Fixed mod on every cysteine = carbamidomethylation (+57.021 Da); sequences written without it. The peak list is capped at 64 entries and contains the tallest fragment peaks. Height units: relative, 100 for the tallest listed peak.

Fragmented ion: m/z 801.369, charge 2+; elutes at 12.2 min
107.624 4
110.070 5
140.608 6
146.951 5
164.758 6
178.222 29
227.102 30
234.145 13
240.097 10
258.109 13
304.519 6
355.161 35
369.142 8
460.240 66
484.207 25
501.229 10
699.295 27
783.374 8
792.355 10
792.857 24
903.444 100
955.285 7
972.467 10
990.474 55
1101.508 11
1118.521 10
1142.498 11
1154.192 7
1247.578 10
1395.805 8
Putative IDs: {"PEQEQSPGTSTPESK": 0.99}
Modifications: none
Molecular formula: C65H104N18O29
Bond coverage: 7 of 14
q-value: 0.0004
Measured neutral mass: 1600.723 Da
Peptide ends: one end was not made by the enzyme
Order not fixed by the main ion series: P1-E2, P7-T11, P12-E13, S14-K15
Matched peaks:
| m/z | ion |
|---|---|
| 903.444 | y9 |
| 460.240 | y4 |
| 990.474 | y10 |
| 355.161 | b3 |
| 227.102 | b2 |
| 699.295 | b6 |
| 484.207 | b4 |
| 792.857 | prec-NH3 2+ |
| 258.109 | internal EQ |
| 234.145 | y2 |
| 1101.508 | y11-NH3 |
| 1142.498 | b11 |
| 240.097 | internal EQ-H2O |
| 1118.521 | y11 |
| 1247.578 | y12 |
| 972.467 | y10-H2O |
| 792.355 | prec-H2O 2+ |

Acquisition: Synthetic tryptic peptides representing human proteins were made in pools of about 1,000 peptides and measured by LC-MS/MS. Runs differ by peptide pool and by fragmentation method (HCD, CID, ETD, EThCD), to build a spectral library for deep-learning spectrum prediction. Synthetic tryptic peptide pools, 1 h LC gradient, Orbitrap Fusion Lumos, DDA with HCD, ion trap CID, ETD fragmentation methods. Sample conditions: run type: standard; material: synthetic tryptic peptide pool. Fragmented using HCD. The peptides are synthetic standards.